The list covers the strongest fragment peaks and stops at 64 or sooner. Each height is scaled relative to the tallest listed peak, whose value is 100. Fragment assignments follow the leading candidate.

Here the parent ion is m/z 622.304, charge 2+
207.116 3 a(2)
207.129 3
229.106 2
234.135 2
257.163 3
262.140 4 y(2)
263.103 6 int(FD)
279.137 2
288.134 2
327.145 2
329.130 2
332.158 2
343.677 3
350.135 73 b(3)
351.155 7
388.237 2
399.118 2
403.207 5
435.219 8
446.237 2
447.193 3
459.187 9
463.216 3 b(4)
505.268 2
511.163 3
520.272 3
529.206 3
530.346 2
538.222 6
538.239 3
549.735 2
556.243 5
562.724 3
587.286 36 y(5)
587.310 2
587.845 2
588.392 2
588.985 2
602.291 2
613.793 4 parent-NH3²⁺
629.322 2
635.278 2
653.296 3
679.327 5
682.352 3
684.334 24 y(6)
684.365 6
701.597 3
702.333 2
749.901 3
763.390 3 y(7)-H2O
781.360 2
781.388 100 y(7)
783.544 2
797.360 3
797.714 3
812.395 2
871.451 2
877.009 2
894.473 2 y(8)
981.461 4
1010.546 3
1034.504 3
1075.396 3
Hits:
* SFDIPPPPMDK, probability 0.99
Modifications: none; Chemical formula: C57H86N12O17S; Calculated monoisotopic mass: 1242.5955 Da; Explained intensity: 61%; Bond coverage: 5 of 10; Observed mass: 1242.593 Da; Order not fixed by the main ion series: S1-D3, P7-M9, D10-K11

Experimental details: The study characterises the host–parasite interface between Ligula intestinalis plerocercoids and their fish host, the common bream. Proteomes of tegumental washes from the parasite surface and of body cavity washes from infected and uninfected bream were compared, with each sample run in duplicate. The sample was digested using trypsin. Spectrometer: timsTOF Pro.